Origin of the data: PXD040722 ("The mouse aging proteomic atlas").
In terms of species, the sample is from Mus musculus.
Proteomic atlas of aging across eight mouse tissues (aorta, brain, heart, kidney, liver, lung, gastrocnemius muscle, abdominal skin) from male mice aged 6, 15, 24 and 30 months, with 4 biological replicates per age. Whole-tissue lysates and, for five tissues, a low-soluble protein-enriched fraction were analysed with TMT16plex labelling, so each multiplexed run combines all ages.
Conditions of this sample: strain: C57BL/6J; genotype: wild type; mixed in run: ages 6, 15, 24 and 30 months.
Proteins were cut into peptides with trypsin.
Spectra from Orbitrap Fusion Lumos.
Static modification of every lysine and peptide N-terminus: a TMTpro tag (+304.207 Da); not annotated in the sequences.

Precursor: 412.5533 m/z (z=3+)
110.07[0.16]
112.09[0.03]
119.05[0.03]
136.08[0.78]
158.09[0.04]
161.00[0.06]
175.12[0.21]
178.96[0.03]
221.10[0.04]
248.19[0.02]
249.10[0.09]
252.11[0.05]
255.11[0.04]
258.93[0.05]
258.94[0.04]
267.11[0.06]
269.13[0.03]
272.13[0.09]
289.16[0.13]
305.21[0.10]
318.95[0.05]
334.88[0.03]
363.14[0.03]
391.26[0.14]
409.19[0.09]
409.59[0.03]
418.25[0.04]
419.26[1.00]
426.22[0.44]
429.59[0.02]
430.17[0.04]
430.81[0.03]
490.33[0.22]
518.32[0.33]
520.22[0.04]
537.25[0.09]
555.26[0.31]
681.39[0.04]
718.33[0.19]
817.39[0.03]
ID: NVYEHNR
ID confidence: 99%
Formula: C47[13C]7H83N15[15N]2O16 | Theoretical neutral mass: 1234.6379 Da | Source protein: Myosin-binding protein C, fast-type (Mybpc2, Q5XKE0) | Taxon: Mus musculus | Precursor neutral mass: 1234.638 Da | Specificity: one end was not made by the enzyme | Residues the ladder does not order: none
Assignments: 175.12 = y(1), 289.16 = y(2), 426.22 = y(3), 555.26 = y(4), 718.33 = y(5), 817.39 = y(6), 419.26 = b(1), 518.32 = b(2), 681.39 = b(3), 158.09 = y(1)-NH3, 272.13 = y(2)-NH3, 537.25 = y(4)-H2O, 269.13 = y(4)-H2O^2, 391.26 = a(1), 490.33 = a(2), 249.10 = int EH-H2O, 252.11 = int HN, 267.11 = int EH, 430.17 = int YEH, 110.07 = imm. H, 112.09 = imm. R-NH3, 136.08 = imm. Y, 305.21 = tag ion